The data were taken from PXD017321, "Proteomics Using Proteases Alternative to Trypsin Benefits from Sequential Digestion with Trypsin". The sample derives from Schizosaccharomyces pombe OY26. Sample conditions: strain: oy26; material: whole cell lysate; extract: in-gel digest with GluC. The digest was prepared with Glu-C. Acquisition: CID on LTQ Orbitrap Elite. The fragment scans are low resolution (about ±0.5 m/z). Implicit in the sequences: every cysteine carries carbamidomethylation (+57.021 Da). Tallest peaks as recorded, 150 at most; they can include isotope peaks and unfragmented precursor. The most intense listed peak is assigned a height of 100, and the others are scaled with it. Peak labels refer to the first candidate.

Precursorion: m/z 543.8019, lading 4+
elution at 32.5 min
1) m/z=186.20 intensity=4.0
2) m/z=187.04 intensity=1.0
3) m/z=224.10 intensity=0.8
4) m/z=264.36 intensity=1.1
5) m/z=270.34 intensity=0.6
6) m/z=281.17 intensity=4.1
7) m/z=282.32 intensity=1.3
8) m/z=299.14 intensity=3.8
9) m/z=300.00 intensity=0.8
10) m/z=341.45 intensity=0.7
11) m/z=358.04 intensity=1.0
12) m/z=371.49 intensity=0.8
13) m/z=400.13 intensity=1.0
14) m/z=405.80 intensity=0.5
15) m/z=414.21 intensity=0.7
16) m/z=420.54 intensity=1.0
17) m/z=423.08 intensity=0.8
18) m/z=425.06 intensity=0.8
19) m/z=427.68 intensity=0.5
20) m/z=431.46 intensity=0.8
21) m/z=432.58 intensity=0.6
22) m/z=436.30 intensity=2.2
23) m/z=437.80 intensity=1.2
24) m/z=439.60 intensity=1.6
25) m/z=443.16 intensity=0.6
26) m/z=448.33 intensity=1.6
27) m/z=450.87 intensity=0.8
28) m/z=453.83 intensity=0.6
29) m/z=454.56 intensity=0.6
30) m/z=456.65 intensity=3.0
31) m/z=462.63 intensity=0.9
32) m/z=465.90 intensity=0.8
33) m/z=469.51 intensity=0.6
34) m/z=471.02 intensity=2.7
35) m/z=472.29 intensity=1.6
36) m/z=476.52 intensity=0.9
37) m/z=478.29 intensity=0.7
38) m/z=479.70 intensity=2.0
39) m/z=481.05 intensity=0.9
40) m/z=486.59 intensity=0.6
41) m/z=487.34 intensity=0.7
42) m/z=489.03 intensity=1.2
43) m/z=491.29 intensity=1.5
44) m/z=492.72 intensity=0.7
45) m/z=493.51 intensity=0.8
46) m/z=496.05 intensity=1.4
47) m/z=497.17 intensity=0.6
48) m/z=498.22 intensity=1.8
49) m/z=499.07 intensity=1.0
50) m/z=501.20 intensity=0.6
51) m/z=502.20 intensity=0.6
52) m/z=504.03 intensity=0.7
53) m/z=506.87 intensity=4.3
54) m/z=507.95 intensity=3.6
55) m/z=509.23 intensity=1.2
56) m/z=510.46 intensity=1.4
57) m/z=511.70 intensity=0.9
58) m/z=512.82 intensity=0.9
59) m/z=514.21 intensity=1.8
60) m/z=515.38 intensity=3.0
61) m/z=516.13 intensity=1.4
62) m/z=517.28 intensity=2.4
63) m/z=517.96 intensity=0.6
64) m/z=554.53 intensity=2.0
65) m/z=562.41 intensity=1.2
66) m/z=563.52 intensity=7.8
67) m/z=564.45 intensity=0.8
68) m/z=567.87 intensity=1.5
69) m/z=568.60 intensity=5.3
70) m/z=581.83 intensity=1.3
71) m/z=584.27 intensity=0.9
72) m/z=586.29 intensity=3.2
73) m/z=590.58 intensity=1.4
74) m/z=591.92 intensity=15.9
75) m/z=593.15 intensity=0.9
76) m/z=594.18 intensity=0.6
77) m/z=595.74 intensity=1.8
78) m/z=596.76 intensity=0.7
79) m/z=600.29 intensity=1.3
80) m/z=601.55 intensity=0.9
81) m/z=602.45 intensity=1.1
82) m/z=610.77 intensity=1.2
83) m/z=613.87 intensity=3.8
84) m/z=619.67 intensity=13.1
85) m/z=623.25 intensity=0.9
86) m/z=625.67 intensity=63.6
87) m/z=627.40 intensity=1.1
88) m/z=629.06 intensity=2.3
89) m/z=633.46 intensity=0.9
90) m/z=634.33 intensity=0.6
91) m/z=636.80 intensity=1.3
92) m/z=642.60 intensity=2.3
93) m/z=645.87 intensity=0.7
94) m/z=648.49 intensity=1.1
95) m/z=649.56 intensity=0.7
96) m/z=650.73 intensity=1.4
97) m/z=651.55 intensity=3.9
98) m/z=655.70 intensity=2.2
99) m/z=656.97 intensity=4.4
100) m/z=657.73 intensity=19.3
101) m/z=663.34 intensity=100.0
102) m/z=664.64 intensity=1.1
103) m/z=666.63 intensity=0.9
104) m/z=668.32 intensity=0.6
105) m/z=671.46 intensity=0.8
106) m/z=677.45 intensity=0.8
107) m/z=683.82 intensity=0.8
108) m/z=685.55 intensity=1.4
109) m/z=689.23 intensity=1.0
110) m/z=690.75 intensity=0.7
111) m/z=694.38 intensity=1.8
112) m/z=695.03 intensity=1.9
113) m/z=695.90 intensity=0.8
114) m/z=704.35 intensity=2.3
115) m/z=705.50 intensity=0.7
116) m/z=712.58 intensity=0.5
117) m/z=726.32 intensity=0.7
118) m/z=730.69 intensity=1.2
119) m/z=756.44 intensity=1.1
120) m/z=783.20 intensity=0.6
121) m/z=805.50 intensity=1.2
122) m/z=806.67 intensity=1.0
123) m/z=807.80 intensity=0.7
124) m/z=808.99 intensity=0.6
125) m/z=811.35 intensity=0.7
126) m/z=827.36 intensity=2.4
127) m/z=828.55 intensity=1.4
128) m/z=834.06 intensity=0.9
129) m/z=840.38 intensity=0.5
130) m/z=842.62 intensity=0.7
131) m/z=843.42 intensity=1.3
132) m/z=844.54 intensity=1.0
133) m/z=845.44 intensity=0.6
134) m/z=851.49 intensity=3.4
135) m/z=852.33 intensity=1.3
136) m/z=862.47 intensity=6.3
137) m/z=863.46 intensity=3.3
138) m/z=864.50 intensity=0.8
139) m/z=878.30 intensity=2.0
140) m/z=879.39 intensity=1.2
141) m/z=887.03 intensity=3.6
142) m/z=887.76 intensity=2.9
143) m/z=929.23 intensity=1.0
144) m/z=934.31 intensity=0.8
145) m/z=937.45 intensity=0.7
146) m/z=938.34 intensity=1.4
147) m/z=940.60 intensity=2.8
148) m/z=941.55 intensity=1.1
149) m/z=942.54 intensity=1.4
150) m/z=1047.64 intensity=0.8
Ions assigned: 704.35 = y_7+, 862.47 = y_9+, 851.49 = y_17++, 887.03 = y_18++, 625.67 = y_19+++, 663.34 = y_20+++, 186.20 = b_2+, 299.14 = b_3+, 563.52 = b_11++, 281.17 = b_3-H2O+, 591.92 = b_12++ or y_18+++, 619.67 = y_19-H2O+++ or y_19-NH3+++, 705.50 = y_7+ iso1, 863.46 = y_9+ iso1
Possible sequences:
#1 GKLTASARPKDGKGTNVRGSTA	99%
Molecular formula: C89H158N32O31; Theoretical neutral mass: 2171.1771 Da; Explained intensity: 55%; Backbone bonds with an ion: 7 of 21; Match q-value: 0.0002; Measured neutral mass: 2171.178 Da; Order not shown by the fragments: G1-K2, S6-D11, G12-K13, G14-T15, N16-A22